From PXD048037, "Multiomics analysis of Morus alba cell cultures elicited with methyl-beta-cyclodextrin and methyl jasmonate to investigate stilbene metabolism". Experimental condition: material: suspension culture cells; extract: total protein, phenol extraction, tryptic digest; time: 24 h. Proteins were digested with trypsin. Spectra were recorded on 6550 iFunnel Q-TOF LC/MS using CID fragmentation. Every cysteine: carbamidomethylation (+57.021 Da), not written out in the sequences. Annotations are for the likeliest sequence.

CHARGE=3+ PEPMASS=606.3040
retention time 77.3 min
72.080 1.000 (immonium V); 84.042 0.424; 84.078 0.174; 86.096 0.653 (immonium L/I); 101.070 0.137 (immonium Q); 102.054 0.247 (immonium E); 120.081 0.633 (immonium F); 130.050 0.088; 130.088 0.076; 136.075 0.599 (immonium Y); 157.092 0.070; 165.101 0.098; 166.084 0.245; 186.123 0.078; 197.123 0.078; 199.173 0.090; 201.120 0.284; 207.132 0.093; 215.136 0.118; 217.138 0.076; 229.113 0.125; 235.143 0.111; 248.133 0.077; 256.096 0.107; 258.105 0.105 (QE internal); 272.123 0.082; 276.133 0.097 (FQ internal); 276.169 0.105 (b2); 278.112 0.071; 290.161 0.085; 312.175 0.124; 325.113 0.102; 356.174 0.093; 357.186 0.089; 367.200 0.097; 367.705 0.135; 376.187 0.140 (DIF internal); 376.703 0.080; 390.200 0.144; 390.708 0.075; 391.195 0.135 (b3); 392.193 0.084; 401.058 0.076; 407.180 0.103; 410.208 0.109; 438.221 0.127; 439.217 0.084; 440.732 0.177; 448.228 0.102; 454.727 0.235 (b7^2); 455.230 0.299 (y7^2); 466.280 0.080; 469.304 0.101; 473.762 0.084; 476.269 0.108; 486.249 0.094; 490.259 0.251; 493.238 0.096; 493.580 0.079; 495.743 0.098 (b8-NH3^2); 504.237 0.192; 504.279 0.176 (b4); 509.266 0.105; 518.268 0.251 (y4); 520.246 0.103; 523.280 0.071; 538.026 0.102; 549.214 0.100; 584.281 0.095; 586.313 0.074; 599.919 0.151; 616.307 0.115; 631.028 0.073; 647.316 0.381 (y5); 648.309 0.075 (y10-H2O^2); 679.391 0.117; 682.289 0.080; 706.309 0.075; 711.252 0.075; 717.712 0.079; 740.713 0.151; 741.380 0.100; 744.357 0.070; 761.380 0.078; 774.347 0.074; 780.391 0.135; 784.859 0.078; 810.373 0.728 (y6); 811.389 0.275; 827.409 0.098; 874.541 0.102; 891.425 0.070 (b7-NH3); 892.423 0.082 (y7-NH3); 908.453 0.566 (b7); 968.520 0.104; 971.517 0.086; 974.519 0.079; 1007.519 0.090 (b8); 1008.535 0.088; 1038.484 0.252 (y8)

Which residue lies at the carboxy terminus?
The residue is lysine (K).

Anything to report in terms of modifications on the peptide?
No, there is none to report.

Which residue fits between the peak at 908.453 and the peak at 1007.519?
The peaks are 99.066 apart, matching valine (V) with residue mass 99.068.

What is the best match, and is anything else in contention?
- FKDIFQEVYEANWK (confidence 99%)

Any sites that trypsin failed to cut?
Missed sites: 1, after K2.